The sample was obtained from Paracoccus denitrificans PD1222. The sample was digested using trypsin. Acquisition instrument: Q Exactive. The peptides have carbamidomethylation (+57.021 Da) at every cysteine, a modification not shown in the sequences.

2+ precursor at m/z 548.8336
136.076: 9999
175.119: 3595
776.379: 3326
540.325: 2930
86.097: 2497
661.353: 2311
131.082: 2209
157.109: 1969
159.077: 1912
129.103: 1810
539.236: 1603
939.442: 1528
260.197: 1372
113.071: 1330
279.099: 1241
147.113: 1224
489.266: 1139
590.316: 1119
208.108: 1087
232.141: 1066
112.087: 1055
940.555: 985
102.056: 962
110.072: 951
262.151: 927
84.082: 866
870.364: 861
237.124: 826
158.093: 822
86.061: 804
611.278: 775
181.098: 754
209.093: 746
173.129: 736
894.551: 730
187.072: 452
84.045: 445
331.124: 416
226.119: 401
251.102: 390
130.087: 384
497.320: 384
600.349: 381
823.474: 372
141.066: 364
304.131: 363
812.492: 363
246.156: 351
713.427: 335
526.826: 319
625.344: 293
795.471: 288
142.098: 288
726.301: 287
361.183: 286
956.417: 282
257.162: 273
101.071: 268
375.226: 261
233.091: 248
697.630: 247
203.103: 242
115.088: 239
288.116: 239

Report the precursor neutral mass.
The expression (m/z − 1.00728) × 2 evaluates to 1095.653 Da.

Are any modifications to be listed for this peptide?
No, there is none to report.

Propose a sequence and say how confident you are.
{"RQVLPAGTVR": "99%"}

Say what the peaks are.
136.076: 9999 [?]
175.119: 3595 [y1]
776.379: 3326 [?]
540.325: 2930 [precursor-NH3 2+]
86.097: 2497 [imm L/I]
661.353: 2311 [?]
131.082: 2209 [?]
157.109: 1969 [y1-H2O]
159.077: 1912 [?]
129.103: 1810 [?]
539.236: 1603 [?]
939.442: 1528 [?]
260.197: 1372 [?]
113.071: 1330 [?]
279.099: 1241 [?]
147.113: 1224 [?]
489.266: 1139 [?]
590.316: 1119 [?]
208.108: 1087 [?]
232.141: 1066 [?]
112.087: 1055 [imm R-NH3]
940.555: 985 [y9]
102.056: 962 [?]
110.072: 951 [?]
262.151: 927 [?]
84.082: 866 [?]
870.364: 861 [?]
237.124: 826 [?]
158.093: 822 [y1-NH3]
86.061: 804 [?]
611.278: 775 [?]
181.098: 754 [?]
209.093: 746 [?]
173.129: 736 [?]
894.551: 730 [?]
187.072: 452 [?]
84.045: 445 [imm Q-NH3]
331.124: 416 [?]
226.119: 401 [?]
251.102: 390 [?]
130.087: 384 [?]
497.320: 384 [b4]
600.349: 381 [y6]
823.474: 372 [b8]
141.066: 364 [?]
304.131: 363 [?]
812.492: 363 [y8]
246.156: 351 [?]
713.427: 335 [y7]
526.826: 319 [?]
625.344: 293 [?]
795.471: 288 [y8-NH3]
142.098: 288 [?]
726.301: 287 [?]
361.183: 286 [?]
956.417: 282 [?]
257.162: 273 [y2-NH3]
101.071: 268 [imm Q]
375.226: 261 [?]
233.091: 248 [?]
697.630: 247 [?]
203.103: 242 [?]
115.088: 239 [?]
288.116: 239 [?]

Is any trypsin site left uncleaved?
1 (after R1).

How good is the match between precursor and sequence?
The computed m/z is 548.8329; the error is therefore +1.2 ppm.

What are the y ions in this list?
y1, y6, y7, y8 and y9.

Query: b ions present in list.
b4 and b8.